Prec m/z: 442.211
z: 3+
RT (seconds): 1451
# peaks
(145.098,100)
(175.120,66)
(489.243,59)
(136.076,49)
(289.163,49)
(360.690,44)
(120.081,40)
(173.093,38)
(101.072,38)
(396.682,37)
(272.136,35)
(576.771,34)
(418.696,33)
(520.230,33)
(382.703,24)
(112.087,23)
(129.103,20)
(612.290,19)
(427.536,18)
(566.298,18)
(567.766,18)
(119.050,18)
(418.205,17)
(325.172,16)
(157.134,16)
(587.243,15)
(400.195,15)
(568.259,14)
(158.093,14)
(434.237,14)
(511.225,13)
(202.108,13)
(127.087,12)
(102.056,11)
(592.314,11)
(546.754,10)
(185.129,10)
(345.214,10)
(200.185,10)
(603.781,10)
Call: TAIAAALADAENR plus a calcium ion in place of two protons (+37.947 Da), site not determined, good
Source protein: OmpA-like domain-containing protein (NITMOv2_2507, A0A0K2GD97); Position in protein: 167-179; Species: Nitrospira moscoviensis
Peak assignments:
102.056: imm. E
112.087: imm. R-NH3
145.098: a2
157.134: int(AI-CO)
158.093: y1-NH3
173.093: b2
175.120: y1
185.129: int(AI)
272.136: y2-NH3
289.163: y2
400.195: y3-H2O
418.205: y3
489.243: y4
511.225: y10-H2O(2+)
520.230: y10(2+)
567.766: y11-H2O(2+)
568.259: y11-NH3(2+)
576.771: y11(2+)
603.781: y12-NH3(2+)
612.290: y12(2+)

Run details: Sample organism: Nitrospira moscoviensis. Recorded for this sample: strain: M-1; genome: NZ_CP011801.1; material: cells; medium: NOB mineral salts medium with nitrite; setting: membrane bioreactor, steady state; extract: membrane protein fraction (DDM solubilised). The sample was digested using trypsin. Measurements were performed with Q Exactive as the instrument.